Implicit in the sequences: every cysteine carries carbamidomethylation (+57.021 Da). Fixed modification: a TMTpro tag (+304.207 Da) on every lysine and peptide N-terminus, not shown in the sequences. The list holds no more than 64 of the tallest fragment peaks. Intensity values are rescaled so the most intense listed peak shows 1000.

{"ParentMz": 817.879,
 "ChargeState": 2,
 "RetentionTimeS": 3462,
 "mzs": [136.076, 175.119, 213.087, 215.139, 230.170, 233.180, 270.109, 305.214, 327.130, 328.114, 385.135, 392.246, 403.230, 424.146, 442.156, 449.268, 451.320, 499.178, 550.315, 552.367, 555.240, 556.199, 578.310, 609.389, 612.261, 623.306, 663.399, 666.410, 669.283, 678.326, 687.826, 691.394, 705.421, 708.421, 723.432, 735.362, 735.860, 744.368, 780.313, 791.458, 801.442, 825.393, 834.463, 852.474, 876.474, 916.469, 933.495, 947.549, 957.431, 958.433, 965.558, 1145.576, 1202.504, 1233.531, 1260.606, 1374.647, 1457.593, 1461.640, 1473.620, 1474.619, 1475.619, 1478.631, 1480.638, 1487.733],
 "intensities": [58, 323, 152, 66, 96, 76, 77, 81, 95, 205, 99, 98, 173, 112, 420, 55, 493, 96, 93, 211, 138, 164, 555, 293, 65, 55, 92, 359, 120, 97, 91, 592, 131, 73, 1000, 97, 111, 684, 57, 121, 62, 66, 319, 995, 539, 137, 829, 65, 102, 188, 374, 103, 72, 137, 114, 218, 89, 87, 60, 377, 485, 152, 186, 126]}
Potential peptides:
1. EEDFYEDLDR - high, 90%
PTMs: only the fixed ones; Matched intensity: 6%; Protein's organism: Mus musculus; Precursor neutral mass: 1633.743 Da; Stretches of unproven order: E1-D3, Y5-D7, L8-D9
Fragment ions: 136.076: immonium Y; 175.119: y1; 305.214: tag ion; 403.230: y3; 678.326: b3; 825.393: b4; 957.431: y7

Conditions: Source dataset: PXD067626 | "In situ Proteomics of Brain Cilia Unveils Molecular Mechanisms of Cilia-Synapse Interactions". The sample derives from Mus musculus. The proteins underwent trypsin digestion. Spectra were acquired by HCD fragmentation.